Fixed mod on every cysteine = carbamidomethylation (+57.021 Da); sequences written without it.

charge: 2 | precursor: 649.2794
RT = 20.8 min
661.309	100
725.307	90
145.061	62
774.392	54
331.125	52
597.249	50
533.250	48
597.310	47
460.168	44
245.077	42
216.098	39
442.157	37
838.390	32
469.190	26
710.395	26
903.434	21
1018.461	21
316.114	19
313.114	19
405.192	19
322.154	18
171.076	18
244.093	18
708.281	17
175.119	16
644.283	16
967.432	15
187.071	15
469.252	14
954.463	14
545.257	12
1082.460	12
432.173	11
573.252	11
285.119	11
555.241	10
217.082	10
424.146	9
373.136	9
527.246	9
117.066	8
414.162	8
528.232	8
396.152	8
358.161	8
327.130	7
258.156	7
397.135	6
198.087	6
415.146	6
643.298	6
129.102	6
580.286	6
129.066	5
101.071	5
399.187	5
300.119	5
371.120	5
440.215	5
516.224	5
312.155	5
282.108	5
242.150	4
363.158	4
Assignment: SGADEIQQM[+15.9949]M[+15.9949]R - 99%
Calculated monoisotopic mass: 1296.5438 Da | Precursor error: +0.3 ppm | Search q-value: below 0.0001
Assignments:
661.309	100 y(5)-CH4SO
725.307	90 y(5)
145.061	62 b(2)
774.392	54 y(6)-CH4SO
331.125	52 b(4)
597.249	50 y(4)
533.250	48 y(4)-CH4SO
597.310	47 ?
460.168	44 b(5)
245.077	42 int. DE
216.098	39 b(3)
442.157	37 b(5)-H2O
838.390	32 y(6)
469.190	26 y(3)
710.395	26 ?
903.434	21 y(7)-CH4SO
1018.461	21 y(8)-CH4SO
316.114	19 int. ADE
313.114	19 b(4)-H2O
405.192	19 y(3)-CH4SO
322.154	18 y(2)
171.076	18 ?
244.093	18 int. GAD
708.281	17 y(5)-NH3
175.119	16 y(1)
644.283	16 ?
967.432	15 y(7)
187.071	15 int. AD
469.252	14 ?
954.463	14 ?
545.257	12 a(6)
1082.460	12 y(8)
432.173	11 a(5)
573.252	11 b(6)
285.119	11 ?
555.241	10 b(6)-H2O
217.082	10 int. DE-CO
424.146	9 ?
373.136	9 int. GADE
527.246	9 ?
117.066	8 a(2)
414.162	8 ?
528.232	8 ?
396.152	8 ?
358.161	8 int. DEI
327.130	7 ?
258.156	7 y(2)-CH4SO
397.135	6 ?
198.087	6 b(3)-H2O
415.146	6 ?
643.298	6 ?
129.102	6 ?
580.286	6 ?
129.066	5 int. GA
101.071	5 immonium Q
399.187	5 ?
300.119	5 ?
371.120	5 ?
440.215	5 ?
516.224	5 ?
312.155	5 ?
282.108	5 ?
242.150	4 int. IQ
363.158	4 y(5)^2

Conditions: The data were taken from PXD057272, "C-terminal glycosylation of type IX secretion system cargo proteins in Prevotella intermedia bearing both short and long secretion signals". Biological source: Prevotella intermedia ATCC 25611 = DSM 20706. Sample details: strain: ATCC 25611; medium: brain-heart infusion and tryptic soy broth with hemin, vitamin K and cysteine; time: 24 h growth. The proteins were cleaved with trypsin. Spectra were acquired on Orbitrap Fusion Lumos.